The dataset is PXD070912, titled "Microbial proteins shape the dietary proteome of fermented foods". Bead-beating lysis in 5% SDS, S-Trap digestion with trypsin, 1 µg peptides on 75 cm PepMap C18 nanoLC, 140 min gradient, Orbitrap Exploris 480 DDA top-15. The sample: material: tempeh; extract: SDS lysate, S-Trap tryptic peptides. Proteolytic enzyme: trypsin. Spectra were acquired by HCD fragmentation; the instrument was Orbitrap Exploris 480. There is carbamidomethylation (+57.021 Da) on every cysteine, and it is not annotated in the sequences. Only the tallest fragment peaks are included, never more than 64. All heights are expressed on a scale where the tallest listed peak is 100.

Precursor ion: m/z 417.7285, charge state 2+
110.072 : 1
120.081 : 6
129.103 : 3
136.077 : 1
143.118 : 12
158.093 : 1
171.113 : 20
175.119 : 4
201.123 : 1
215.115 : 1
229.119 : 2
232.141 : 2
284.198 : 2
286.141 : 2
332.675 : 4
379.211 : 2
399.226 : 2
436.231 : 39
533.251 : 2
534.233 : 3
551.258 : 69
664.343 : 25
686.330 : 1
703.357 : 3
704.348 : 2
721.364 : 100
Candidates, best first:
1. IGLDNFR [99%]
Formula: C37H59N11O11
Bonds covered: 5 of 6
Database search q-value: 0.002
Residues the ladder does not order: N5-F6
Labelled peaks: 721.36 y6 | 551.26 y4 | 436.23 y3 | 664.34 y5 | 171.11 b2 | 143.12 a2 | 120.08 F immonium | 332.68 y5 2+ | 175.12 y1 | 534.23 y4-NH3 | 703.36 y6-H2O | 229.12 internal LD | 286.14 internal GLD | 399.23 b4 | 533.25 y4-H2O | 284.20 b3 | 201.12 internal LD-CO | 158.09 y1-NH3